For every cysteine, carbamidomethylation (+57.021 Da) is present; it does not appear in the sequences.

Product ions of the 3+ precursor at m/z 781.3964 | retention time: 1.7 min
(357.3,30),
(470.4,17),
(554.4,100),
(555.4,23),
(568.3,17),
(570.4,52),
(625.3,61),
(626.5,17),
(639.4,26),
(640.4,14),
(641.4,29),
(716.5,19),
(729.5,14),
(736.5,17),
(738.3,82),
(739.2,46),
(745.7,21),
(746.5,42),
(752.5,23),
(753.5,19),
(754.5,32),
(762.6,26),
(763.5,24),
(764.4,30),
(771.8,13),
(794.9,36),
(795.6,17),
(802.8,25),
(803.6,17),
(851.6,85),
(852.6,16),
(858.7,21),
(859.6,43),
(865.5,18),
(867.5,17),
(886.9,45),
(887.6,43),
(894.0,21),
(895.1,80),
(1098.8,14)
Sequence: ITDAYAENADIANLLLAP[Oxidation]YFK
Est. probability: 25%
Not ruled out: something else (75%)
Precursor neutral mass: 2341.167 Da
Fragment annotation:
(357.3,30) <unknown>,
(470.4,17) <unknown>,
(554.4,100) <unknown>,
(555.4,23) <unknown>,
(568.3,17) <unknown>,
(570.4,52) <y4>,
(625.3,61) <unknown>,
(626.5,17) <unknown>,
(639.4,26) <unknown>,
(640.4,14) <unknown>,
(641.4,29) <y5>,
(716.5,19) <unknown>,
(729.5,14) <b14-H2O++>,
(736.5,17) <y6-H2O or a7>,
(738.3,82) <b14++>,
(739.2,46) <unknown>,
(745.7,21) <unknown>,
(746.5,42) <unknown>,
(752.5,23) <unknown>,
(753.5,19) <unknown>,
(754.5,32) <y6>,
(762.6,26) <unknown>,
(763.5,24) <unknown>,
(764.4,30) <b7>,
(771.8,13) <unknown>,
(794.9,36) <b15++>,
(795.6,17) <unknown>,
(802.8,25) <unknown>,
(803.6,17) <unknown>,
(851.6,85) <b16++>,
(852.6,16) <unknown>,
(858.7,21) <unknown>,
(859.6,43) <unknown>,
(865.5,18) <unknown>,
(867.5,17) <y7>,
(886.9,45) <b17++>,
(887.6,43) <unknown>,
(894.0,21) <unknown>,
(895.1,80) <unknown>,
(1098.8,14) <b20++>

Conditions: Cells pelleted and boiled in SDS buffer; SDS-PAGE with six gel slices per lane; TCEP reduction, iodoacetamide alkylation, trypsin digestion; label-free HPLC-ESI-MS/MS on an LTQ Orbitrap Velos Pro. The sample was digested using trypsin. These spectra were measured on LTQ Orbitrap Velos. MS2 resolution: low (0.5 m/z tolerance).